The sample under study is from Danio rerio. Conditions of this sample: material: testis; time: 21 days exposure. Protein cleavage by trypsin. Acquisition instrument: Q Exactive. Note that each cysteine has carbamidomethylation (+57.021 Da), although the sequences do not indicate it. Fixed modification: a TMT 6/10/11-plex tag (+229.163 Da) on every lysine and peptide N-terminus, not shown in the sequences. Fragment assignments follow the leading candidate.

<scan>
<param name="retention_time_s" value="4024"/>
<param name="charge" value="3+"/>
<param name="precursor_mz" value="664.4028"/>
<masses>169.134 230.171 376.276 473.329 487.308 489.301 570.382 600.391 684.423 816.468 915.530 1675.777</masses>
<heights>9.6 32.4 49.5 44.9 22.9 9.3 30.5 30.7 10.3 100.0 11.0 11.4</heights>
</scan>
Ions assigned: {"y_1": 376.276, "y_2": 473.329, "y_3": 570.382, "y_4": 684.423, "y_7(2+)": 489.301, "b_3": 487.308, "b_4": 600.391, "b_6": 816.468, "b_7": 915.530, "tag ion": 230.171}
Putative peptide: GSLLTDVVPPVNPPK (high)
PTMs: only the fixed ones | Formula: C86[13C]8H157N19[15N]2O25 | Intensity explained: 94% | Protein: Calmegin (clgn, Q08BY9) | Neutral mass: 1990.187 Da